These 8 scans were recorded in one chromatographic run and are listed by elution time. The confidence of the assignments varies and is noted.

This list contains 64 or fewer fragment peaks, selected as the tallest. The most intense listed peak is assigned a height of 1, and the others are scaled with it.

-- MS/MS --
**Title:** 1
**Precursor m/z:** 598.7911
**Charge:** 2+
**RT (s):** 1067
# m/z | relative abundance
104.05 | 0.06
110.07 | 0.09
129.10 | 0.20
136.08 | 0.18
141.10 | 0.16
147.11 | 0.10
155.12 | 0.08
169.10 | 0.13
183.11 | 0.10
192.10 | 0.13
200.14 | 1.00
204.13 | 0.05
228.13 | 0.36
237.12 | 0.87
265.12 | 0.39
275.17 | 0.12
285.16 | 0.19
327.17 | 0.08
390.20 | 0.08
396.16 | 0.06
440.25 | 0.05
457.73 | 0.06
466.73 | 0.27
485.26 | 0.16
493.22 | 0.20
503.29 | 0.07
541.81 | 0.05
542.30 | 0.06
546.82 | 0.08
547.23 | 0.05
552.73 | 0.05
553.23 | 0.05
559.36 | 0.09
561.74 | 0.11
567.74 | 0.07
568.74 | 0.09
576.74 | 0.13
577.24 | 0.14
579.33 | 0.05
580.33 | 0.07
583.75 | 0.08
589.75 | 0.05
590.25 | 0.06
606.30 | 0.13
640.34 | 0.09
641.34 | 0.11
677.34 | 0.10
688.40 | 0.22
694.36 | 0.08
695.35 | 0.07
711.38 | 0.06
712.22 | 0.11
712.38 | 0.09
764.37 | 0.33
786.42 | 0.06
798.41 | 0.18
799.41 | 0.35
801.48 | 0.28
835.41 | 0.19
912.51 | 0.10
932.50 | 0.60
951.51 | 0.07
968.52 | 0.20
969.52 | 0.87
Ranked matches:
* YTPASALGSC[+71.0371]R 70%
Neutral mass: 1195.568 Da
Peak assignments: immonium Y (136.08); a2 (237.12); b2 (265.12); int. PASA (327.17); int. PASAL (440.25); y9-H2O++ (457.73); y9++ (466.73); y4 (493.22); y5 (606.30); y6 (677.34); y7 (764.37); y8 (835.41)

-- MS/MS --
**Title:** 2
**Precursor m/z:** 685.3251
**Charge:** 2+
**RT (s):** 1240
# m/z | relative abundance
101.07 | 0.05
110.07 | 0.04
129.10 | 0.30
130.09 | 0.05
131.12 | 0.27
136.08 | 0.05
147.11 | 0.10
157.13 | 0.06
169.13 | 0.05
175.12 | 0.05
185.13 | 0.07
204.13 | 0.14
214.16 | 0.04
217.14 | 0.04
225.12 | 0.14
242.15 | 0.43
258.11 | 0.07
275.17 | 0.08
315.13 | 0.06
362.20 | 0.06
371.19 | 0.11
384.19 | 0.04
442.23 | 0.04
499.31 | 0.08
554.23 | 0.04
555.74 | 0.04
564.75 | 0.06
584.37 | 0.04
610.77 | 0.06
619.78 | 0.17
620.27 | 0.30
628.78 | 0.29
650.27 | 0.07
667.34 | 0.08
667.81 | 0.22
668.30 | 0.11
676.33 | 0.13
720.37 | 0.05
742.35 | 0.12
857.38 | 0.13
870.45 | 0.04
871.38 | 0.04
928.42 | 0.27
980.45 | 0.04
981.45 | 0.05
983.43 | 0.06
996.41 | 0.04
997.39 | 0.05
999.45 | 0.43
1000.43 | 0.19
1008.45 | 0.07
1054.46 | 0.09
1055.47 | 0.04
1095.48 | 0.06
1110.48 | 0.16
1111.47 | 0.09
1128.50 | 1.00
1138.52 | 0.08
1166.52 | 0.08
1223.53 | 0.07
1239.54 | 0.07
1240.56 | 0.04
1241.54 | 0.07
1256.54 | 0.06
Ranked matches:
* LQEAADNLMSAGK with a sodium ion in place of a proton (+21.982 Da); the site is not settled 90%
Neutral mass: 1368.636 Da
Peak assignments: immonium Q (101.07); y1-H2O (129.10); y1-NH3 (130.09); y1 (147.11); y2 (204.13); a2 (214.16); b2-NH3 (225.12); b2 (242.15); int. QE (258.11); y3 (275.17); y4 (362.20); b3 (371.19); b4 (442.23); y11-H2O++ (555.74); y11++ (564.75); y12-H2O++ (619.78); y12-NH3++ (620.27); y12++ (628.78); b6 (650.27); y7 (720.37); y8 (857.38); y9 (928.42); y10-H2O (981.45); y10 (999.45); b9 (1008.45); b10 (1095.48); y11-H2O (1110.48); y11-NH3 (1111.47); y11 (1128.50); a11 (1138.52); b11 (1166.52); b12 (1223.53); y12-NH3 (1239.54)

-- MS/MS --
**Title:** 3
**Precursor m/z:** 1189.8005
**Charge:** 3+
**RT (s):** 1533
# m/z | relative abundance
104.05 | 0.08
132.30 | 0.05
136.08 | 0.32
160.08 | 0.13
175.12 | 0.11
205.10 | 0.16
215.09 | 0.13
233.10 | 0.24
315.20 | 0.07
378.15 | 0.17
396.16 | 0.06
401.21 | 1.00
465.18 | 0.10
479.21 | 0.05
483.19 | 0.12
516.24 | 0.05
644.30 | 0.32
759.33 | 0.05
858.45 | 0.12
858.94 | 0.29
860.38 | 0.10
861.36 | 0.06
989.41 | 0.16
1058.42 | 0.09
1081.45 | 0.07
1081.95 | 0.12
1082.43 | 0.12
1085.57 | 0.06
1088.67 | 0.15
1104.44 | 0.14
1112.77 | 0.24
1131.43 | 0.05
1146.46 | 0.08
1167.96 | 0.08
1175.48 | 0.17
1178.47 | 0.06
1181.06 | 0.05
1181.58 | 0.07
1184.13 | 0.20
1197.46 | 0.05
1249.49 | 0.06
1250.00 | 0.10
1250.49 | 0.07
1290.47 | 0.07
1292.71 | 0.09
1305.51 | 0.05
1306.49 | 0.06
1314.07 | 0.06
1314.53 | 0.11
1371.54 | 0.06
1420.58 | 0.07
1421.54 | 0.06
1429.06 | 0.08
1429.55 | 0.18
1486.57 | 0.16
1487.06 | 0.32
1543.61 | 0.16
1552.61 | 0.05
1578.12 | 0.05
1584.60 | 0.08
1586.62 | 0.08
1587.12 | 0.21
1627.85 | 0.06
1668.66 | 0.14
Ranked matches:
* MTYSLDDDEYGDHTEKDMN[+0.9840]MADETDGADPER 95%
Mods: deamidation on N19 | Elemental formula: C143H211N37O64S3 | Neutral mass: 3566.380 Da | Residues the ladder does not order: M1-T2, D8-E9, H13-D17, G26-A27, P29-E30
Peak assignments: immonium M (104.05); immonium Y (136.08); y1 (175.12); a2 (205.10); b2-H2O (215.09); b2 (233.10); b3-H2O (378.15); b3 (396.16); y3 (401.21); b4-H2O (465.18); int. YSLD (479.21); b4 (483.19); y4 (516.24); y6 (644.30); y7 (759.33); y8 (860.38); y9 (989.41); y19++ (1081.95); y10 (1104.44); b19++ (1131.43); y21++ (1167.96); y11 (1175.48); parent-NH3+++ (1184.13); y22++ (1249.49); b11 (1290.47); y23-NH3++ (1305.51); y24++ (1371.54); y13 (1421.54); y25++ (1429.06); y25++ iso1 (1429.55); y26++ (1486.57); y26++ iso1 (1487.06); y14 (1552.61); y28-NH3++ (1578.12); y28++ (1586.62); y28++ iso1 (1587.12)

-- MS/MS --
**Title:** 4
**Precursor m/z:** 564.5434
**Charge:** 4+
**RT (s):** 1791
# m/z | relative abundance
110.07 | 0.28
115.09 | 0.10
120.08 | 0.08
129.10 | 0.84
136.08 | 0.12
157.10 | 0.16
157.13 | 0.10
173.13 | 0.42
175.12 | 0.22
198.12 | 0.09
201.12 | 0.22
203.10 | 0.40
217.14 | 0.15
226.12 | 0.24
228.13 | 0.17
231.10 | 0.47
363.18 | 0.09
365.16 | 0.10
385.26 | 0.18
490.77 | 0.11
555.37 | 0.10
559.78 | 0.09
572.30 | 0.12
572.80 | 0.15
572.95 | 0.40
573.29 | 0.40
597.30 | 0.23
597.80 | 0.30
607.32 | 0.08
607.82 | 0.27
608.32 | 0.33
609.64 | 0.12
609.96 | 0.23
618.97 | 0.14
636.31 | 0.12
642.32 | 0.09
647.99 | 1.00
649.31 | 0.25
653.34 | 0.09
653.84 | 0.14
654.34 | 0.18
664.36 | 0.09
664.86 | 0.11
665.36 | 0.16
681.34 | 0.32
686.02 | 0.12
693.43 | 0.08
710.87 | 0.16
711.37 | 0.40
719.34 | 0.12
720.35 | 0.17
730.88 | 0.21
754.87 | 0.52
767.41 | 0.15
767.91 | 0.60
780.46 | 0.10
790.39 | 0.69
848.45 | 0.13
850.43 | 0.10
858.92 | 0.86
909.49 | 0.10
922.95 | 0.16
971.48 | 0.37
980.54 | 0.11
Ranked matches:
* ISIPQHAFGWC[+71.0371]GIQTDRVR 60%
Neutral mass: 2254.144 Da
Peak assignments: immonium H (110.07); immonium F (120.08); a2 (173.13); y1 (175.12); b2 (201.12); y14+++ (572.95); y16+++ (647.99); y11++ (681.34); y12++ (754.87); y13++ (790.39); y14++ (858.92); y15++ (922.95); y16++ (971.48)

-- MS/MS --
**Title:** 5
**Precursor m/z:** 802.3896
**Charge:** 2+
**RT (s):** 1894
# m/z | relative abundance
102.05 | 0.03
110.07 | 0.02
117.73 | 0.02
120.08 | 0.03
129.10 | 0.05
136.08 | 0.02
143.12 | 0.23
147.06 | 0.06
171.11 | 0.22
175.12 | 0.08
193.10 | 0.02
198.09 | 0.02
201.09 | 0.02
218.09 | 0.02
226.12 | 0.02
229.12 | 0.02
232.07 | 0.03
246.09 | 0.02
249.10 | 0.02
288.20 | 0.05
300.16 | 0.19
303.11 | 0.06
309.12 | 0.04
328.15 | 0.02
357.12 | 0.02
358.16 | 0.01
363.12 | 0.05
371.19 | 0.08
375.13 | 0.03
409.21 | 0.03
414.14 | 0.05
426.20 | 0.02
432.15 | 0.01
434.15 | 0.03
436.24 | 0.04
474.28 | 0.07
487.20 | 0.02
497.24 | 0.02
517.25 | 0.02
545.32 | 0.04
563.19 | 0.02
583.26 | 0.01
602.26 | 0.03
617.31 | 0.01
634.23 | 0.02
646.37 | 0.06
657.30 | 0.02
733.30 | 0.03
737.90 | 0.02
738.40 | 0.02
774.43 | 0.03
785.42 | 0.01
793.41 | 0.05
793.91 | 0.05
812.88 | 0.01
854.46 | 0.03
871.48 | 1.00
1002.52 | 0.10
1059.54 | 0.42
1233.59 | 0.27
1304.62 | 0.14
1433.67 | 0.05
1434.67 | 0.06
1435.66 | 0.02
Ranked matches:
* AVEAC[+71.0371]GMPQTAWLR 90%
Mods: propionamide on C5 | Elemental formula: C69H110N20O20S2 | Neutral mass: 1602.765 Da | Residues the ladder does not order: A1-V2
Peak assignments: immonium E (102.05); a2 (143.12); b2 (171.11); y1 (175.12); int. EA (201.09); int. VE (229.12); int. C[+71.0371]G (232.07); int. AC[+71.0371] (246.09); y2 (288.20); b3 (300.16); int. AC[+71.0371]G (303.11); int. EAC[+71.0371]-H2O (357.12); int. C[+71.0371]GM (363.12); b4 (371.19); int. EAC[+71.0371] (375.13); int. EAC[+71.0371]G (432.15); int. AC[+71.0371]GM (434.15); y7++ (436.24); y3 (474.28); y4 (545.32); b6 (602.26); y5 (646.37); b7 (733.30); y6 (774.43); y7-NH3 (854.46); y7 (871.48); y8 (1002.52); y9 (1059.54); y10 (1233.59); y11 (1304.62); y12 (1433.67); y12 iso1 (1434.67)

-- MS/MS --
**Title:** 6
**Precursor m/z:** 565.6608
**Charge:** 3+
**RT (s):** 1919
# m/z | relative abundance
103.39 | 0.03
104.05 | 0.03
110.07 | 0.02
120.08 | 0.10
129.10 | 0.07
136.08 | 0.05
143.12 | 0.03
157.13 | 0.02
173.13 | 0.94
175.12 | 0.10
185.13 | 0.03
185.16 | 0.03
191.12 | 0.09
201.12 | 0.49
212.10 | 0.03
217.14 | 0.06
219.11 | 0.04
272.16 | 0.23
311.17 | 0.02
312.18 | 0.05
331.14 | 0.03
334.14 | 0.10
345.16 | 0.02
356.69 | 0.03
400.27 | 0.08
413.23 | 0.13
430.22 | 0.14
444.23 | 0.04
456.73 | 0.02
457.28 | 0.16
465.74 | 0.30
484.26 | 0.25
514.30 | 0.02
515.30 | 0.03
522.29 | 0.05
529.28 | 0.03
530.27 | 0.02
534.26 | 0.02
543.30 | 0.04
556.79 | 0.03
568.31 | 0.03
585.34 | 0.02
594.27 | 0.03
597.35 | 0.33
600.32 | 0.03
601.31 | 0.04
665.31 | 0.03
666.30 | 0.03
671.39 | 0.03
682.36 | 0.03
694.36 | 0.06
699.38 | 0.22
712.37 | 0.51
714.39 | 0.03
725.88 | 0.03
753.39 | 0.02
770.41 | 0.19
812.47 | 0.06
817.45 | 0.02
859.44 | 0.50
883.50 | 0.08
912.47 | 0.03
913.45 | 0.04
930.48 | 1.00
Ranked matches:
* IC[+71.0371]GVVVGIIANQPNVK 35%
Neutral mass: 1693.961 Da
Peak assignments: y1-H2O (129.10); b3 (345.16); b4 (444.23); y4 (457.28); a5 (515.30); b5 (543.30); y5-NH3 (568.31); y5 (585.34); a7 (671.39); y6-NH3 (682.36); b7 (699.38); y7-NH3 (753.39); y7 (770.41); b8 (812.47); y8 (883.50)

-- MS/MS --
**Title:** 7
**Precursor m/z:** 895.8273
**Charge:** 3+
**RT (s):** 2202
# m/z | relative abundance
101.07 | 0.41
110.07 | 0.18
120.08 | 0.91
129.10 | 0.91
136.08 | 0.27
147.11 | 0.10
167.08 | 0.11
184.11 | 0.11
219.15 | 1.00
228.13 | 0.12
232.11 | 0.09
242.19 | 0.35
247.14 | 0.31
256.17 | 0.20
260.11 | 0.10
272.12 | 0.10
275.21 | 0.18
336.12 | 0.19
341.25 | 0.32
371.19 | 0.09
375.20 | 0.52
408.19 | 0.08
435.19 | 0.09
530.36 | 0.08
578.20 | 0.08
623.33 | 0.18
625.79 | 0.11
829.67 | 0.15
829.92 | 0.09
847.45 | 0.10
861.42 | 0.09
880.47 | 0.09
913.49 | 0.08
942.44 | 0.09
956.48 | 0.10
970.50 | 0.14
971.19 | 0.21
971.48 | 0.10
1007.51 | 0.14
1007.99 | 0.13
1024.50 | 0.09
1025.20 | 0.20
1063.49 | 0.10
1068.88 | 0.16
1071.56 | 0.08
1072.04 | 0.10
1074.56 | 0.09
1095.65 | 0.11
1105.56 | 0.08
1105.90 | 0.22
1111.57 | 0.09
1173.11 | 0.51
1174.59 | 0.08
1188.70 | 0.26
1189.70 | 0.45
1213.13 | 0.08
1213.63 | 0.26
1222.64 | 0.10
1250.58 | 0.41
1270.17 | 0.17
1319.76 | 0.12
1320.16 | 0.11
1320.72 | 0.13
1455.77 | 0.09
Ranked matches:
* LKVPTLEGAATIKLPEGTQN[+0.9840]GMIFR 55%
Neutral mass: 2684.460 Da
Peak assignments: immonium Q (101.07); immonium F (120.08); b2 (242.19); b3 (341.25); int. LEGA (371.19); y5 (623.33); y11++ (625.79); y22++ (1173.11); y23++ (1222.64); y11 (1250.58)

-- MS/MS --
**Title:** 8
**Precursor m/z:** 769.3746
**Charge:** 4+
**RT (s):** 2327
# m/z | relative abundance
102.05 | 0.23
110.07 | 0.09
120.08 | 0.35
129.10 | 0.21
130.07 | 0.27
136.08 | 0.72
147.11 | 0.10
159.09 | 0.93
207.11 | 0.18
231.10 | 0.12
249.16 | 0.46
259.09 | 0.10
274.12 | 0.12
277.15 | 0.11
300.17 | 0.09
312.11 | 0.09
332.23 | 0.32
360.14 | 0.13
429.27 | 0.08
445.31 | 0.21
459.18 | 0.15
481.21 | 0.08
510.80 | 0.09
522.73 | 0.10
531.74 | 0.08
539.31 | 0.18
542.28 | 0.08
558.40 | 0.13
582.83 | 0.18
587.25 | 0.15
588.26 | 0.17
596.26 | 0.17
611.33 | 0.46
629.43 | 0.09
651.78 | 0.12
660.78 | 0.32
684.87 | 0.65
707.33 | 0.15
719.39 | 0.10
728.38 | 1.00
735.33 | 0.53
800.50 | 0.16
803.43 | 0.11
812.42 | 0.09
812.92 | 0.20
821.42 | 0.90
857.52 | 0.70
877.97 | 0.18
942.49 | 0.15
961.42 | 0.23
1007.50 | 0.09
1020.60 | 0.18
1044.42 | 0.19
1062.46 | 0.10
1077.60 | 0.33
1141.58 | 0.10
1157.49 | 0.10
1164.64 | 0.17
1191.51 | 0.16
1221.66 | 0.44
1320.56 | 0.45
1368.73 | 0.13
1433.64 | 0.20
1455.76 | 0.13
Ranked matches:
* YIC[+71.0371]HFPETEEIWSFGSGYGGNALLGKK 70%
Neutral mass: 3073.469 Da
Peak assignments: immonium E (102.05); immonium H (110.07); immonium F (120.08); y1-H2O (129.10); immonium Y (136.08); y1 (147.11); immonium W (159.09); int. ET (231.10); a2 (249.16); int. EE (259.09); int. WS (274.12); b2 (277.15); int. IW (300.17); int. C[+71.0371]H (312.11); y3 (332.23); int. ETE (360.14); y4 (445.31); int. C[+71.0371]HF (459.18); b7++ (481.21); y10++ (510.80); b8-H2O++ (522.73); b8++ (531.74); y11++ (539.31); y5 (558.40); b9-H2O++ (587.25); b4 (588.26); b9++ (596.26); y13++ (611.33); y6 (629.43); b10-H2O++ (651.78); b10++ (660.78); y14++ (684.87); a5 (707.33); y15-H2O++ (719.39); y15++ (728.38); b5 (735.33); y8 (800.50); y16-H2O++ (812.42); y16-NH3++ (812.92); y16++ (821.42); y9 (857.52); y17++ (877.97); y18++ (942.49); b7 (961.42); b8 (1062.46); y11 (1077.60); b20-H2O++ (1157.49); y12 (1164.64); b9 (1191.51); y13 (1221.66); b10 (1320.56); y14 (1368.73); b11 (1433.64); y15 (1455.76)

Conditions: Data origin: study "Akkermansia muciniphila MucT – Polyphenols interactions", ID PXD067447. Biological source: Akkermansia muciniphila ATCC BAA-835. The sample: strain: MucT (ATCC BAA-835); material: cells; medium: basal medium; treatment: vehicle control; time: 21 h. Digestion: trypsin. Fragment spectra were generated by HCD and measured on Orbitrap Exploris 480.